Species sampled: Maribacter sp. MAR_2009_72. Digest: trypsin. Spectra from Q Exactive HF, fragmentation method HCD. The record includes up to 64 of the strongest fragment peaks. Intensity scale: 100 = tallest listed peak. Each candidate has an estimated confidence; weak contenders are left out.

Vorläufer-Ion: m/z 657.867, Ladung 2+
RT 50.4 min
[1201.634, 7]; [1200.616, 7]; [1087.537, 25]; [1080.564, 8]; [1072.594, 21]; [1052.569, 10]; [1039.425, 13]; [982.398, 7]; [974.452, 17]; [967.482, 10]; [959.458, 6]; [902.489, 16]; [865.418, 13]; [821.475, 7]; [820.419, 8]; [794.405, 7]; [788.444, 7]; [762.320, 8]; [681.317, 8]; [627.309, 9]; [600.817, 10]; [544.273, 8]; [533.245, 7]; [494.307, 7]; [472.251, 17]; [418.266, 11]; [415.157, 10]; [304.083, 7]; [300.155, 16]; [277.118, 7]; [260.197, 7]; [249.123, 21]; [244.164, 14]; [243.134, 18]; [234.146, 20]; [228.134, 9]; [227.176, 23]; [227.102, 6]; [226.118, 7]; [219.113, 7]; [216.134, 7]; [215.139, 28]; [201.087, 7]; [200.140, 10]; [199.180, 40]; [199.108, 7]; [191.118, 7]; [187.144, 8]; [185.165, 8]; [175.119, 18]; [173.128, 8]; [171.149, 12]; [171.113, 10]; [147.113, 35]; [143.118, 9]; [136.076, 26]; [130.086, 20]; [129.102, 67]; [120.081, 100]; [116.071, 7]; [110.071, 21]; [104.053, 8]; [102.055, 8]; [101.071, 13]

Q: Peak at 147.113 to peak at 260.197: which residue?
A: The difference is 113.084, which corresponds to leucine or isoleucine (L/I), residue mass 113.084.

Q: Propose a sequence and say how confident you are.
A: {"IEGLNQEISALK": "firm, 99%"}

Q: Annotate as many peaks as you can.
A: imm Q 101.071, imm E 102.055, y1-H2O+ 129.102, y1-NH3+ 130.086, y1+ 147.113, a2+ 215.139, b2+ 243.134, y2+ 260.197, b3+ 300.155, y4+ 418.266, y7+ 788.444, y8+ 902.489, b9-NH3+ 967.482, y10+ 1072.594, y11+ 1201.634

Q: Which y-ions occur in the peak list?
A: y1, y2, y4, y7, y8, y10 and y11.

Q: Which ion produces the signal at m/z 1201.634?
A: It is y11+ at m/z 1201.634: the last 11 residues (EGLNQEISALK), charge 1+.

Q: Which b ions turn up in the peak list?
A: b2 and b3.